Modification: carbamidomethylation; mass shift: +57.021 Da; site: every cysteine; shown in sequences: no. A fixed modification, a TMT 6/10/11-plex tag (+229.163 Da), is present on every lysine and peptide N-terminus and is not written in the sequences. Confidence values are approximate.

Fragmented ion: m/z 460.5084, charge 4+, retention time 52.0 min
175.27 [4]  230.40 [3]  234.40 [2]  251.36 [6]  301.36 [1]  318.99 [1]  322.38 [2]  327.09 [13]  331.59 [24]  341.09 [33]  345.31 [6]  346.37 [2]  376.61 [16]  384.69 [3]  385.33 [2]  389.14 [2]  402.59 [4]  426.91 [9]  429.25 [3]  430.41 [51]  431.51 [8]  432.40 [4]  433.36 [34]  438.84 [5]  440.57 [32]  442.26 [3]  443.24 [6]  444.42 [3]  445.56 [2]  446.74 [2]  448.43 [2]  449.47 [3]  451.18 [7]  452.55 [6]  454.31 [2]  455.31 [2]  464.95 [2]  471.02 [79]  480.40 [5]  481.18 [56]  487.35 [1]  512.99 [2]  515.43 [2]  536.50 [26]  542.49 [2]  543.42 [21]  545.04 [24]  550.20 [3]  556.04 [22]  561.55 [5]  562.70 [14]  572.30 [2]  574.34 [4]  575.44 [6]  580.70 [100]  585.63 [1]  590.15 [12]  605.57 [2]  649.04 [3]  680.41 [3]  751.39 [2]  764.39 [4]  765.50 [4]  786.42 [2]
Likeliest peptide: AEIHAQPSDKER (prob. 0.99)
Modifications: only the fixed ones
Elemental formula: C73[13C]8H133N21[15N]2O25
Calculated monoisotopic mass: 1838.0052 Da
Error: -0.4 ppm
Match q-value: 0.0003
Precursor neutral mass: 1838.004 Da
Residues the ladder does not order: A1-E2, P7-D9, K10-E11
Labelled peaks:
331.59  y3²⁺ or b4-H2O²⁺
341.09  b4²⁺
376.61  b5²⁺
430.41  b2
431.51  b2 13C
433.36  y9³⁺
440.57  b6²⁺
471.02  y10³⁺
481.18  y6²⁺
543.42  b3
545.04  y7²⁺
556.04  b11³⁺
580.70  y8²⁺
590.15  b9²⁺
649.04  y9²⁺
680.41  b4
751.39  b5

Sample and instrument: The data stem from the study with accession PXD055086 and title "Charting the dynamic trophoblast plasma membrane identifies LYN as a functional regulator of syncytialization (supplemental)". The sample was sourced from Homo sapiens. For digestion, trypsin was used. The instrument was Orbitrap Fusion Lumos, and the fragmentation method was CID. The fragment scans are low resolution (about ±0.5 m/z).